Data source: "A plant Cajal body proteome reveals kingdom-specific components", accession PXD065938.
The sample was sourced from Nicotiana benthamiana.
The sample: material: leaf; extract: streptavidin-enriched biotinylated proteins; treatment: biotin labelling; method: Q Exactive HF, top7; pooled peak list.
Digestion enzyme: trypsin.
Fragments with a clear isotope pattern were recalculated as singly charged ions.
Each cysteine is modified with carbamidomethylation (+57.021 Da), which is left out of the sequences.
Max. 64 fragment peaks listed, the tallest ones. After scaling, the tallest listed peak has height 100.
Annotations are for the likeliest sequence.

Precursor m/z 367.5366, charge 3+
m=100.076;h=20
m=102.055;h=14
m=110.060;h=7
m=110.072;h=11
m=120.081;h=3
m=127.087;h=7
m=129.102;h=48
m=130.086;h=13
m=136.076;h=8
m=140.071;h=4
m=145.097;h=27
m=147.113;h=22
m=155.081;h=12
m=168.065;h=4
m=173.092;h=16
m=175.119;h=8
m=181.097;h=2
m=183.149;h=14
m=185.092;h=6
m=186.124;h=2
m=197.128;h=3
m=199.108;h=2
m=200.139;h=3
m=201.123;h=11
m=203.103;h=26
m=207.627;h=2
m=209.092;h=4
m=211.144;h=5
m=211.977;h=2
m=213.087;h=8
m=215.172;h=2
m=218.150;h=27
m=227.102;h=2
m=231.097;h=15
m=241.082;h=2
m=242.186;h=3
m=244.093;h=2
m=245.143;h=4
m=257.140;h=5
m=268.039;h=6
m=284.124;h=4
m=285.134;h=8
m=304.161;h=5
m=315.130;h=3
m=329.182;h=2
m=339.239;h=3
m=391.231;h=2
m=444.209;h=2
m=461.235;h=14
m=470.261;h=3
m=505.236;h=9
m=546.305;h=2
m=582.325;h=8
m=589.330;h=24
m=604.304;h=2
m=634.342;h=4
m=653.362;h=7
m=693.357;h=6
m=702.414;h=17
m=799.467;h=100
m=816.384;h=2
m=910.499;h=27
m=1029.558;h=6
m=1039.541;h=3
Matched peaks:
147.113: y1
218.150: y2
461.235: y4
589.330: y5
702.414: y6
799.467: y7
1029.558: y9
173.092: b2
129.102: y1-18
130.086: y1-17
200.139: y2-18
201.123: y2-17
329.182: y3-18
444.209: y4-17
391.231: y7-18^2
910.499: y8-18
155.081: b2-18
284.124: b3-18
145.097: a2
183.149: int(PL-28)
199.108: int(EP-28)
203.103: int(TE-28)
209.092: int(EP-18)
211.144: int(PL)
213.087: int(TE-18)
227.102: int(EP)
231.097: int(TE)
242.186: int(LK)
244.093: int(NE)
315.130: int(NEA)
339.239: int(PLK)
582.325: int(PLKNE)
653.362: int(PLKNEA)
102.055: E immonium
Proposed peptide: ATEPLKNEAK (confidence 99%)
Modifications: none
Intensity explained: 77%
Cleavages seen: 8 of 9
Observed mass: 1099.588 Da
Order not shown by the fragments: N7-E8